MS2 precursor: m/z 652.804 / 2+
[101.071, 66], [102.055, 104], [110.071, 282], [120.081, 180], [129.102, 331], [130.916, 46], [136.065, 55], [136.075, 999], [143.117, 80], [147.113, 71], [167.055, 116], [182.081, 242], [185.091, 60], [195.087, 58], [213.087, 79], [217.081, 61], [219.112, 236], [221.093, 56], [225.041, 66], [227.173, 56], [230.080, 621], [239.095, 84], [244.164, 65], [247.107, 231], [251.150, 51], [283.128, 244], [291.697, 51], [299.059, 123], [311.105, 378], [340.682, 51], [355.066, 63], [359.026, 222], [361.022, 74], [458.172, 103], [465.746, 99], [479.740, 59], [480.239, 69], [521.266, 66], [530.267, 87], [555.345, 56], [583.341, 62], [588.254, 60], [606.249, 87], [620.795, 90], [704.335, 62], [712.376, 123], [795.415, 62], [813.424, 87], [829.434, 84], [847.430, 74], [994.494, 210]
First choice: YM[Oxidation]FLKGHETY, 0.99
PTMs: oxidation on M2
Elemental formula: C61H85N13O17S
Theoretical neutral mass: 1303.5907 Da
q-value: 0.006
Precursor neutral mass: 1303.593 Da
Fragment assignments:
[101.071, 66] = n/a, [102.055, 104] = E immonium, [110.071, 282] = H immonium, [120.081, 180] = F immonium, [129.102, 331] = n/a, [130.916, 46] = n/a, [136.065, 55] = n/a, [136.075, 999] = Y immonium, [143.117, 80] = n/a, [147.113, 71] = n/a, [167.055, 116] = n/a, [182.081, 242] = y(1), [185.091, 60] = n/a, [195.087, 58] = int(GH), [213.087, 79] = n/a, [217.081, 61] = n/a, [219.112, 236] = n/a, [221.093, 56] = n/a, [225.041, 66] = n/a, [227.173, 56] = n/a, [230.080, 621] = n/a, [239.095, 84] = n/a, [244.164, 65] = n/a, [247.107, 231] = b(2)-CH4SO, [251.150, 51] = n/a, [283.128, 244] = y(2), [291.697, 51] = n/a, [299.059, 123] = n/a, [311.105, 378] = b(2), [340.682, 51] = n/a, [355.066, 63] = n/a, [359.026, 222] = n/a, [361.022, 74] = n/a, [458.172, 103] = b(3), [465.746, 99] = n/a, [479.740, 59] = n/a, [480.239, 69] = n/a, [521.266, 66] = n/a, [530.267, 87] = n/a, [555.345, 56] = n/a, [583.341, 62] = n/a, [588.254, 60] = n/a, [606.249, 87] = y(5), [620.795, 90] = prec-CH4SO++, [704.335, 62] = n/a, [712.376, 123] = n/a, [795.415, 62] = n/a, [813.424, 87] = n/a, [829.434, 84] = b(7)-CH4SO, [847.430, 74] = y(7), [994.494, 210] = y(8)

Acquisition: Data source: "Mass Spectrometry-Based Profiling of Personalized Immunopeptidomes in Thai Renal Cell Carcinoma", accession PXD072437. Organism of origin: Homo sapiens. Experimental condition: material: kidney tumour tissue; clinical group: renal cell carcinoma; extract: HLA class I immunopeptides (W6/32 immunoprecipitation); fraction: 3. Protease digestion: not performed. Measured on Q Exactive HF.